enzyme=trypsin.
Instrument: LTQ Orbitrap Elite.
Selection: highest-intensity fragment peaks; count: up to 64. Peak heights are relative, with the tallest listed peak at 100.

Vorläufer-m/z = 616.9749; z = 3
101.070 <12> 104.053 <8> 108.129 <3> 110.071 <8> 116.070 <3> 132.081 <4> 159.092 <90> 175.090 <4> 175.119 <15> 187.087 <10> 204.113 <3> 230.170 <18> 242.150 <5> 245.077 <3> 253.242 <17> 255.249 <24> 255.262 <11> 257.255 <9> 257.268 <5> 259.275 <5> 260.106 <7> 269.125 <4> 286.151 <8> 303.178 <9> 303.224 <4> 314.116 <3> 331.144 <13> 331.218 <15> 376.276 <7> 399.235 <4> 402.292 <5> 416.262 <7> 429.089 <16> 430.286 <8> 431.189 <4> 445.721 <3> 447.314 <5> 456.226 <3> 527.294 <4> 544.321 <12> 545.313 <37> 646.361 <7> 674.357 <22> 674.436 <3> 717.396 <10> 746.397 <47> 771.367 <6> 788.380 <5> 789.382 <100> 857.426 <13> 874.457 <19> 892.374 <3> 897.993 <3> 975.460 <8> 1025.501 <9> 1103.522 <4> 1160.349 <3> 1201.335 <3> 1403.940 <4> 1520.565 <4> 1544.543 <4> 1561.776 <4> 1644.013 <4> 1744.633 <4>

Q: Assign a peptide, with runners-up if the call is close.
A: (+229.16)-TVDEDWQAMQLQR (0.99)

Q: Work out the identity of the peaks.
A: 789.382 -> b5, 159.092 -> immonium W, 746.397 -> y6, 545.313 -> b3, 674.357 -> b4, 874.457 -> y7, 230.170 -> tag ion, 175.119 -> y1, 331.218 -> b1, 331.144 -> internal QAM, 857.426 -> y7-NH3, 544.321 -> y4, 101.070 -> immonium Q, 303.178 -> y2, 286.151 -> y2-NH3, 104.053 -> immonium M, 430.286 -> b2, 975.460 -> b6, 416.262 -> y3, 646.361 -> a4, 260.106 -> internal MQ, 771.367 -> b5-H2O, 402.292 -> a2, 242.150 -> internal QL, 1103.522 -> b7, 303.224 -> a1, 399.235 -> y3-NH3, 245.077 -> internal DE

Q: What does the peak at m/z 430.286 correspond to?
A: m/z 430.286 is due to b2, that is, the first 2 residues (TV), charge 1+.

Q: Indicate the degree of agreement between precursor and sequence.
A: Since the calculated m/z is 616.9752, the error works out to -0.5 ppm.

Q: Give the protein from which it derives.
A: Cytochrome c oxidase subunit 4 (A0A3Q2GGP2), residues 142 to 154.

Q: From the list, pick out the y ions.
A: y1, y2, y3, y4, y6 and y7.